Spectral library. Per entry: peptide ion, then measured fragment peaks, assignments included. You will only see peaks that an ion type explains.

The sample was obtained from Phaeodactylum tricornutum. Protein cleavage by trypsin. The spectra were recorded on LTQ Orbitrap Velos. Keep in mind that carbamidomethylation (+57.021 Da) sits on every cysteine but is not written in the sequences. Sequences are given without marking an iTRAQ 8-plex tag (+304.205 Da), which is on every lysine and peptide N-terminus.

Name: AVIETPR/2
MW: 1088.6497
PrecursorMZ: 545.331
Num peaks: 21
102.055 6 imm. E
112.087 9 imm. R-NH3
158.092 13 y1-NH3
175.119 38 y1
213.160 5 VI internal
243.134 13 IE internal
255.145 100 y2-NH3
272.172 42 y2
344.181 7 IET internal
348.252 6 a1
355.209 5 y3-H2O
356.194 16 y3-NH3
373.220 42 y3
376.246 90 b1
447.321 13 a2
475.316 63 b2
502.262 15 y4
588.400 24 b3
615.346 29 y5
714.415 34 y6
717.443 21 b4
Confidence in the match: 99%